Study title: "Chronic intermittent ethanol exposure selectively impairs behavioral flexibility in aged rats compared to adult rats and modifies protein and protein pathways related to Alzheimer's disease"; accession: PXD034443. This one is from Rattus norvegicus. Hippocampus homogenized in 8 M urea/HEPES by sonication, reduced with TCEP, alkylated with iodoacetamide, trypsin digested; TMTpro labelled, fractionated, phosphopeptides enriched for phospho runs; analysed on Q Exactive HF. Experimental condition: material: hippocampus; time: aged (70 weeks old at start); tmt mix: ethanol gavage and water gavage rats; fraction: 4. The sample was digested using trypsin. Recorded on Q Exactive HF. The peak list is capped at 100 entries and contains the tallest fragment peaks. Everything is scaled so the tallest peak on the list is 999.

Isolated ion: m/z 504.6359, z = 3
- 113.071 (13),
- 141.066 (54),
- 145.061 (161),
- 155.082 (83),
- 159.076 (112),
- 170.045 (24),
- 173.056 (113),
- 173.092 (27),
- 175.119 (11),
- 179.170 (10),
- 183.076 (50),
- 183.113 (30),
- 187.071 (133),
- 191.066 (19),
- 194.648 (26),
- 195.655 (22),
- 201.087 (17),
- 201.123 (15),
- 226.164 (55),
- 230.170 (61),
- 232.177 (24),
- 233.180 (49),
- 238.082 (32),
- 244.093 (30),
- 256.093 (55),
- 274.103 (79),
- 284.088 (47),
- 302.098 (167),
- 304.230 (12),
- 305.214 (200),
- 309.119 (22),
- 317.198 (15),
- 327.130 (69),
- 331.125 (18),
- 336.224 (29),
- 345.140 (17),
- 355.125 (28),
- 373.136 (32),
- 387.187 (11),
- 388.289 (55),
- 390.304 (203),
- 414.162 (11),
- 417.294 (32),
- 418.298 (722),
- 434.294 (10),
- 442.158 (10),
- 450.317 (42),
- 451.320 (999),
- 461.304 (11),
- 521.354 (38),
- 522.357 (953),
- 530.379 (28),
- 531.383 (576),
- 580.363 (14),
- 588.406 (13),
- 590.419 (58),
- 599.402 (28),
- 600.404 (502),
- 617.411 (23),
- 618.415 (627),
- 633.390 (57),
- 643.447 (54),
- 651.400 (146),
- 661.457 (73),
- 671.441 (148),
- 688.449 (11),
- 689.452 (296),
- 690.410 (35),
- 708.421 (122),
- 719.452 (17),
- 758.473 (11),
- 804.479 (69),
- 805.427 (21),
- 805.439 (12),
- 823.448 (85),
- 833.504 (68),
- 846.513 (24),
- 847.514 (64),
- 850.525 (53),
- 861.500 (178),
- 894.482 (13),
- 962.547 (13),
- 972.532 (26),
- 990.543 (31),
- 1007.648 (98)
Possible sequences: {"[TMTpro]-LVTQDAEK[TMTpro]": "90%"}
Modifications: a TMTpro tag on the N-terminus and a TMTpro tag on K8
Molecular formula: C54[13C]14H116N12[15N]4O21
Calculated mass: 1510.8852 Da
Explained intensity: 50%
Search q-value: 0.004
Source protein: Lysine-specific demethylase 5B (Kdm5b, A0A0G2K3N6)
Position in protein: 802-809
Protein's organism: Rattus norvegicus
Stretches of unproven order: V2-T3, Q4-D5
Annotation: y_1+ (451.320) | y_1++ (226.164) | y_2+ (580.363) | y_3+ (651.400) | y_5+ (894.482) | b_1+ (418.298) | b_3+ (618.415) | b_5+ (861.500) | y_1-NH3+ (434.294) | y_3-H2O+ (633.390) | y_3-H2O++ (317.198) | b_3-H2O+ (600.404) | a_1+ (390.304) | a_3+ (590.419) | a_5+ (833.504) | DA-CO internal (159.076) | AE-CO internal (173.092) | AE-H2O internal (183.076) | VT-H2O internal (183.113) | DA internal (187.071) | AE internal (201.087) | VT internal (201.123) | QD internal (244.093) | TQD-H2O internal (327.130) | TQD internal (345.140) | whole tag (305.214)